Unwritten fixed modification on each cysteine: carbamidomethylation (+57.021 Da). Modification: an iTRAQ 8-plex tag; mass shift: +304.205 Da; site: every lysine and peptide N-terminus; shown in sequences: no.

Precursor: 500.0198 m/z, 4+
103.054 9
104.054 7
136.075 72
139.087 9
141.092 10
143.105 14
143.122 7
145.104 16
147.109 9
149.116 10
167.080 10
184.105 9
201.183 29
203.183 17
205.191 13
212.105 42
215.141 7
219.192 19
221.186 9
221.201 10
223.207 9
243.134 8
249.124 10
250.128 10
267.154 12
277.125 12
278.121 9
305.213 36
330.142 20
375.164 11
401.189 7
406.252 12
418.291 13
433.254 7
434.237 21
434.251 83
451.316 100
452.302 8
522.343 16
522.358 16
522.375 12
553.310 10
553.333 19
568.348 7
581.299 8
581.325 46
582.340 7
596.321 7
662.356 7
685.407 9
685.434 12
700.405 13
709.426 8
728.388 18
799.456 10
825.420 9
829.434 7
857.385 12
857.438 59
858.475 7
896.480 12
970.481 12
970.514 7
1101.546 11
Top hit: EFFEIMPNYAK 0.99
Modified residues: only the fixed ones; Monoisotopic mass: 1996.0589 Da; Mass error: -4.4 ppm; Matched intensity: 50%; Backbone bonds with an ion: 10 of 10; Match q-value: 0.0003; Observed mass: 1996.050 Da
Annotation:
104.05: imm. M
136.08: imm. Y
243.13: int(EI)
305.21: cleaved tag
375.16: int(PNY)
406.25: a1+
434.25: b1+
451.32: y1+
522.36: y2+
553.33: a2+
581.33: b2+
685.41: y3+
700.41: a3+
728.39: b3+
799.46: y4+
829.43: a4+
857.44: b4+
970.51: b5+
1101.55: b6+

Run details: The biological source of the sample is Felis catus. Sample conditions: time: 7 days post-infection. The digesting enzyme was trypsin. The instrument used was TripleTOF 5600.